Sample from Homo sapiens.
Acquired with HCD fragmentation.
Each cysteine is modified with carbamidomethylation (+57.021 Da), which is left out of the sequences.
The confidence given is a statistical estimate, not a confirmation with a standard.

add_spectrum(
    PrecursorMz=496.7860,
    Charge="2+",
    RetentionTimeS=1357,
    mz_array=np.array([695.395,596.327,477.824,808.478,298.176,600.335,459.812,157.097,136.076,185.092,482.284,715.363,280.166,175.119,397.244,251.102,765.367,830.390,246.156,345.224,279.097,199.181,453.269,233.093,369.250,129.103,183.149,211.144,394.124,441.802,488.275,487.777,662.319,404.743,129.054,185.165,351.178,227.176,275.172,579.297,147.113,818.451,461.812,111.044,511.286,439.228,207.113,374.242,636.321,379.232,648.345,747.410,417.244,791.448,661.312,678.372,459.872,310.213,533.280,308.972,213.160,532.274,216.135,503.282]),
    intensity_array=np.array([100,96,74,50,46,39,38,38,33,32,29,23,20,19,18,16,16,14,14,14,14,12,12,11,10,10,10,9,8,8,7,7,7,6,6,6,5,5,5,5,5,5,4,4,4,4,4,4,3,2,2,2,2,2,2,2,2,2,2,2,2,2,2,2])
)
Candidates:
- SPIVNHVAR - very high
Mods: none; Formula: C43H73N15O12; Monoisotopic mass: 991.5563 Da; Bond coverage: 8 of 8; Protein's organism: Homo sapiens; Residues whose order the peaks leave open: none
Matched peaks:
695.40 y(6)
596.33 y(5)
808.48 y(7)
298.18 b(3)
157.10 a(2)
185.09 b(2)
482.28 y(4)
280.17 b(3)-18
175.12 y(1)
397.24 b(4)
246.16 y(2)
345.22 y(3)
453.27 y(8)^2+
369.25 a(4)
183.15 PI-28 internal
211.14 PI internal
488.28 parent-17^2+
487.78 parent-18^2+
404.74 y(7)^2+
185.17 IV-28 internal
351.18 VNH internal
579.30 y(5)-17
818.45 b(8)
511.29 b(5)
379.23 b(4)-18
648.35 b(6)
747.41 b(7)
791.45 y(7)-17
678.37 y(6)-17
310.21 PIV internal
213.16 IV internal